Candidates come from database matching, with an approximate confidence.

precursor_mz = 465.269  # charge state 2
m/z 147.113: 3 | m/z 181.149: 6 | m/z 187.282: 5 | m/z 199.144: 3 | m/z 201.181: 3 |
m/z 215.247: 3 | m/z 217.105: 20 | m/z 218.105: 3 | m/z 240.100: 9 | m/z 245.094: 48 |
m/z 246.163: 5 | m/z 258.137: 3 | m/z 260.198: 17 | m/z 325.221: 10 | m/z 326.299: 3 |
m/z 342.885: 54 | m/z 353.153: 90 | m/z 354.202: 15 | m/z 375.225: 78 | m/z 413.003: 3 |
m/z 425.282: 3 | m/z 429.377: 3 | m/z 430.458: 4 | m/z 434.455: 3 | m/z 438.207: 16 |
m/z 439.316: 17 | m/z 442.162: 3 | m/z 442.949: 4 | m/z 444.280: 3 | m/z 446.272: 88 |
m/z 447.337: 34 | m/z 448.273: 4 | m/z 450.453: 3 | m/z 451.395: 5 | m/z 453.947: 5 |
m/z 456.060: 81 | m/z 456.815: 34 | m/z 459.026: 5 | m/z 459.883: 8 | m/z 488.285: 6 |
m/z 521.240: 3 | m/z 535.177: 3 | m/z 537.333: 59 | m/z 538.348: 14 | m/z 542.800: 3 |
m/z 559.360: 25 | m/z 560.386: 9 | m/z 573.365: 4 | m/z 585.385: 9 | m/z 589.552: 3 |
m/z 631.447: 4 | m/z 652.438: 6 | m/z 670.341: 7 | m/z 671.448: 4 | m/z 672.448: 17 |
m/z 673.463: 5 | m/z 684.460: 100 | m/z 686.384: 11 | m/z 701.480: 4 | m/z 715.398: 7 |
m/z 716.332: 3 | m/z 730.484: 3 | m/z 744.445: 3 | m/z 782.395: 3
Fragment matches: 446.272 (y4), 375.225 (y3), 559.360 (y5), 260.198 (y2), 672.448 (y6), 240.100 (b2-H2O), 670.341 (b6), 673.463 (y6 13C), 147.113 (y1)
Candidates:
1) EQLLADLK	99%
Modifications: none | Molecular formula: C41H72N10O14 | Monoisotopic mass: 928.5229 Da | Intensity explained: 25% | Bond coverage: 6 of 7 | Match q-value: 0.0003 | Measured neutral mass: 928.523 Da | Stretches of unproven order: E1-Q2

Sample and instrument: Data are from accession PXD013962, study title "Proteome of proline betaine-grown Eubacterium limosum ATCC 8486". The sample was obtained from Eubacterium limosum. The study asks which enzymes let the human gut acetogen Eubacterium limosum demethylate proline betaine to N-methyl proline. Cells grown on defined medium with proline betaine were profiled by proteomics, and the proteomes were compared with lactate-grown cells to find the proline betaine:tetrahydrofolate methyltransferase system. Anaerobic cultures harvested at OD600 0.45; cryogrinding, RIPA and urea/thiourea lysis, TCA precipitation, trypsin digestion; 2D LC (high-pH C18, 8 fractions, then low-pH C18) on Orbitrap Fusion with CID/ETD ion-trap MS2. Sample details: strain: ATCC 8486; material: cells; medium: defined medium with 50 mM proline betaine; treatment: growth substrate proline betaine. For digestion, trypsin was used. The instrument in this experiment was Orbitrap Fusion.